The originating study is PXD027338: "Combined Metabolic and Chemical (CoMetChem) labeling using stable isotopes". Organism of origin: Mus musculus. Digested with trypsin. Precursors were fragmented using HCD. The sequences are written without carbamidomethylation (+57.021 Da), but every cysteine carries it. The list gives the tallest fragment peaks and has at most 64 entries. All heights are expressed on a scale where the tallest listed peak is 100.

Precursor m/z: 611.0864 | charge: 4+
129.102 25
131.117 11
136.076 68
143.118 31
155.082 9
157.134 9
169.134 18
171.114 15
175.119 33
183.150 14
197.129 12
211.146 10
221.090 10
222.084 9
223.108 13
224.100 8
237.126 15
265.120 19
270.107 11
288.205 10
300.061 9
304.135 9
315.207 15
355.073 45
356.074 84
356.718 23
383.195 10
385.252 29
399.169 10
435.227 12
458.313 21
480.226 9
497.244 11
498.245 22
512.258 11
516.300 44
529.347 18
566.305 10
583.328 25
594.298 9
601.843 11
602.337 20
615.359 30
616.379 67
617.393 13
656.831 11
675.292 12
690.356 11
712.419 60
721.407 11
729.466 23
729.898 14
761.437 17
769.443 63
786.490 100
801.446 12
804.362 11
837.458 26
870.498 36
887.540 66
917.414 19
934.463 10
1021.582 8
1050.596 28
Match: KGDSSAEELKLATQLTGPVMPIR
P(correct): 0.90
Alternatives: none close
Modified residues: none; Calculated monoisotopic mass: 2440.2996 Da; Mass error: +6.9 ppm; Intensity explained: 27%; Protein match: Large ribosomal subunit protein eL13 (Rpl13, P47963); Species: Mus musculus; Observed mass: 2440.316 Da
Annotated peaks:
  769.443 y7
  712.419 y6
  516.300 y4
  870.498 y8
  175.119 y1
  615.359 y5
  385.252 y3
  356.718 y6²⁺
  917.414 b9
  265.120 b6-NH3²⁺
  675.292 b7
  656.831 b13-H2O²⁺
  288.205 y2